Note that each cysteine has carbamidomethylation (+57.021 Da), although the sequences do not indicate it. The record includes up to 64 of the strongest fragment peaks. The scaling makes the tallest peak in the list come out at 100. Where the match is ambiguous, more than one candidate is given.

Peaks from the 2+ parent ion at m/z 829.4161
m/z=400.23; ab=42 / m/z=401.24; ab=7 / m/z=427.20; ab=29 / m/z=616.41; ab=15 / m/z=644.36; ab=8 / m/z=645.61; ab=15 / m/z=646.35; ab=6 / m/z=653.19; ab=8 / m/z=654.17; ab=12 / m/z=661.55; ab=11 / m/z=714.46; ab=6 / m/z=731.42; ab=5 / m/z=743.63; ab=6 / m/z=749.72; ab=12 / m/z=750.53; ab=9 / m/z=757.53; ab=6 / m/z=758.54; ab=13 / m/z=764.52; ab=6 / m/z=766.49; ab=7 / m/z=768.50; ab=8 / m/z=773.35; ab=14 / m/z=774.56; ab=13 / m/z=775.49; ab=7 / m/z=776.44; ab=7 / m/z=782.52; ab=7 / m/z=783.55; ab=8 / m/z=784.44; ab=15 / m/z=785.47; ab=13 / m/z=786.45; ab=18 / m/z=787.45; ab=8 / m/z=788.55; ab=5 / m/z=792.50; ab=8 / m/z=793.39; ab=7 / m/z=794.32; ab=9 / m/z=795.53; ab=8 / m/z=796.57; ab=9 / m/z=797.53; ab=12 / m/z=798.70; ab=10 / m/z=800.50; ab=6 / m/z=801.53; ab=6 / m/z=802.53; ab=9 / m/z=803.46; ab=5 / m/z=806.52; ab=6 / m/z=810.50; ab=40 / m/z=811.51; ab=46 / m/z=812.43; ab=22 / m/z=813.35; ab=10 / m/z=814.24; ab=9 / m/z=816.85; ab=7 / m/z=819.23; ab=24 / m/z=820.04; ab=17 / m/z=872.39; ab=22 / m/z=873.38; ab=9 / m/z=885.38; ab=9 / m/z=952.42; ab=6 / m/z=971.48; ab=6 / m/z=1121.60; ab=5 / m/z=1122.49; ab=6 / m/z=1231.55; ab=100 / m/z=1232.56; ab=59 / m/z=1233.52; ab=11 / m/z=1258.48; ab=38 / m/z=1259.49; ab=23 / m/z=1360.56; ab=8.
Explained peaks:
y11	1231.55
y11 isotope	1232.56
y4	400.23
b11	1258.48
b4	427.20
b11 isotope	1259.49
y8	872.39
b7	786.45
y11^2+	616.41
y7	773.35
y8 isotope	873.38
b8	885.38
b7 isotope	787.45
y6	644.36
y12	1360.56
b7-H2O	768.50
y4 isotope	401.24
y9	971.48
Best hit: SPLEPYVVEEDPGVK
Posterior probability: 99%
Modifications: none | Elemental formula: C75H116N16O26 | Precursor mass error: -4.2 ppm | Precursor neutral mass: 1656.818 Da

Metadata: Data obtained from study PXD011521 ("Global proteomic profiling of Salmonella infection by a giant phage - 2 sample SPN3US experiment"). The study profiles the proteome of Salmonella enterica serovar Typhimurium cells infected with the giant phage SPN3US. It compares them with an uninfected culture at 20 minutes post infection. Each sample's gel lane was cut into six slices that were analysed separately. Digestion: trypsin. These spectra were measured on LTQ Orbitrap Velos. Fragments were measured at unit resolution, so match them within 0.5 m/z.